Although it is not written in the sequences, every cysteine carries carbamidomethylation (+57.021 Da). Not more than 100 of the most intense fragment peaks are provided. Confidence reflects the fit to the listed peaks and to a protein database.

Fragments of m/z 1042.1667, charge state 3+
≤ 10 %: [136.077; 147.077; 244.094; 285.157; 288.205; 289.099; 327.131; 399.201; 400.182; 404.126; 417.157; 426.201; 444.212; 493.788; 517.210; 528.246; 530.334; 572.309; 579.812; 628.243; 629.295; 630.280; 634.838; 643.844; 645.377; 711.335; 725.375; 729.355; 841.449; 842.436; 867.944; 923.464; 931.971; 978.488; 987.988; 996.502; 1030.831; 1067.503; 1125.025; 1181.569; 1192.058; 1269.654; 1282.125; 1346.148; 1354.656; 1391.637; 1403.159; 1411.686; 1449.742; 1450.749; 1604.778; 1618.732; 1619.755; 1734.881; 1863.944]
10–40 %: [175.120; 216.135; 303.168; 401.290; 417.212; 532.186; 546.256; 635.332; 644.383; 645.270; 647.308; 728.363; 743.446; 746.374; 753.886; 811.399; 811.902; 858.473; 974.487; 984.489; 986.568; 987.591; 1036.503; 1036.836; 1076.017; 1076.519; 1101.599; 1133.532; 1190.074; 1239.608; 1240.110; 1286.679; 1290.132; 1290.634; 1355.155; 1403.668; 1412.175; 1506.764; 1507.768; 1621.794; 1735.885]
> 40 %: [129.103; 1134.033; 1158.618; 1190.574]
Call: SSKNETVIDCQQIDGYQGDKDVNELLR, 99%
Modifications: only the fixed ones
Formula: C129H210N38O50S
Bonds covered: 23 of 26
Precursor neutral mass: 3123.478 Da
Residues the ladder does not order: S1-K3, C10-Q11
Fragment ions: immonium Y (136.077); a2 (147.077); y1 (175.120); int. SK (216.135); int. NE (244.094); b3-H2O (285.157); y2 (288.205); int. CQ (289.099); b3 (303.168); b4-H2O (399.201); b4-NH3 (400.182); y3 (401.290); int. DCQ (404.126); int. CQQ (417.157); b4 (417.212); int. NETV (444.212); y8++ (493.788); int. IDCQ (517.210); b5-H2O (528.246); y4 (530.334); int. DCQQ (532.186); b5 (546.256); y10++ (579.812); b6-H2O (629.295); b6-NH3 (630.280); y11-H2O++ (634.838); y11-NH3++ (635.332); y11++ (643.844); y5 (644.383); b6 (647.308); y12++ (725.375); b7-H2O (728.363); y6 (743.446); b7 (746.374); y13++ (753.886); y14++ (811.399); y14++ isotope (811.902); b8-H2O (841.449); b8-NH3 (842.436); y7 (858.473); y15++ (867.944); y16-NH3++ (923.464); y16++ (931.971); b9 (974.487); y8 (986.568); precursor-NH3+++ (1036.503); precursor-NH3+++ isotope (1036.836); y18-NH3++ (1067.503); y18++ (1076.017); y18++ isotope (1076.519); y9 (1101.599); b20-H2O++ (1125.025); y19++ (1133.532); b20++ (1134.033); y10 (1158.618); y20-NH3++ (1181.569); y20++ (1190.074); y20++ isotope (1190.574); y21++ (1239.608); y21++ isotope (1240.110); y11-NH3 (1269.654); y11 (1286.679); y22++ (1290.132); y22++ isotope (1290.634); y23-NH3++ (1346.148); y23++ (1354.656); y23++ isotope (1355.155); y24-NH3++ (1403.159); y24-NH3++ isotope (1403.668); y24++ (1411.686); y12 (1449.742); y12 isotope (1450.749); y13 (1506.764); y13 isotope (1507.768); y14-NH3 (1604.778); y14 (1621.794); y15 (1734.881); y15 isotope (1735.885)

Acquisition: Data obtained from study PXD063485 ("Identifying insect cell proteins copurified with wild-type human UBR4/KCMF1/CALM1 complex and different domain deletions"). Species sampled: Trichoplusia ni. Protein digestion was performed with trypsin. Instrument used: Orbitrap Exploris 480. Fragmentation used: HCD.